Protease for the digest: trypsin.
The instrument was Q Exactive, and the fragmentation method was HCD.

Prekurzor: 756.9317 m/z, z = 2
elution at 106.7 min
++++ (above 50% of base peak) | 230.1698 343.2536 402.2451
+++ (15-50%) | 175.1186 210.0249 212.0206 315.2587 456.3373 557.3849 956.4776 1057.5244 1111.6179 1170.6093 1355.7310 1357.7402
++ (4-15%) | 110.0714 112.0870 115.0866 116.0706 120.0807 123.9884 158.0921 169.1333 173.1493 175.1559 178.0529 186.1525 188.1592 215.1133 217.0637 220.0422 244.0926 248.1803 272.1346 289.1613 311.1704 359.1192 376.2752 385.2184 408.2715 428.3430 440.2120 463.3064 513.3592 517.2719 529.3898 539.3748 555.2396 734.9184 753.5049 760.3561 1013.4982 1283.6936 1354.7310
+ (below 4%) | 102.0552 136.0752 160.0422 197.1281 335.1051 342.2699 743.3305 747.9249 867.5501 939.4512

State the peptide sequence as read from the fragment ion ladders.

The 2+ precursor ion, m/z 756.9317, has neutral mass 1511.849 Da.

The y ladder begins at 19.018 (water plus a proton) and is read from the C-terminus:
y1 175.1186: +156.1008 = R
y(n) 289.1613: +114.0427 = maybe N, or G + G
y(n) 402.2451: +113.0838 = L/I
y(n) 517.2719: +115.0268 = D
y(n) 760.3561: +243.0842 = tentatively D + Q, or E + N, or G + W, order unknown
y(n) 956.4776: +196.1215 = tentatively P + V, order unknown
y(n) 1057.5244: +101.0468 = T
y(n) 1170.6093: +113.0849 = L/I
How far from the last y ion to MH+? 342.25 = L/I with the terminal +229.16

Take a proton (1.007) as the start and read the b series from the N-terminus:
b1 343.2536: +342.2463 = L/I with the terminal +229.16
b2 456.3373: +113.0837 = L/I
b3 557.3849: +101.0476 = T
b5 753.5049: +196.1200 = tentatively P + V, order unknown
b6 867.5501: +114.0452 = N
b8 1111.6179: +244.0678 = tentatively D + E, order unknown

Given the precursor mass, the b ion at 867.5501 and the y ion at 517.2719 break bonds that are 129.04 apart: E

These steps get as far as (tmt)-LLT{196.1200}NEDL{114.0427}R, leaving the gaps open. Read L as L or I.

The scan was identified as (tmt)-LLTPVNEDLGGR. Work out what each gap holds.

196.1200 = PV (calculated 196.121)
114.0427 = GG (calculated 114.043)
Its calculated mass is 1511.851 Da, and the precursor gives 1511.849.

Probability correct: 0.99
Matched peaks: y1 = 175.1186, y3 = 289.1613, y4 = 402.2451, y5 = 517.2719, y7 = 760.3561, y9 = 956.4776, y10 = 1057.5244, y11 = 1170.6093, b1 = 343.2536, b2 = 456.3373, b3 = 557.3849, b5 = 753.5049, b6 = 867.5501, b8 = 1111.6179, y1-NH3 = 158.0921, y2-NH3 = 215.1133, y3-NH3 = 272.1346, y4-NH3 = 385.2184, y7-NH3 = 743.3305, y9-NH3 = 939.4512, b3-H2O = 539.3748, a1 = 315.2587, a2 = 428.3430, a3 = 529.3898, prec-H2O²⁺ = 747.9249, int PV-CO = 169.1333, int PV = 197.1281, int NE = 244.0926, int PVN = 311.1704, int NED = 359.1192, int PVNE = 440.2120, int PVNED = 555.2396, imm E = 102.0552, imm R-NH3 = 112.0870, tag ion = 230.1698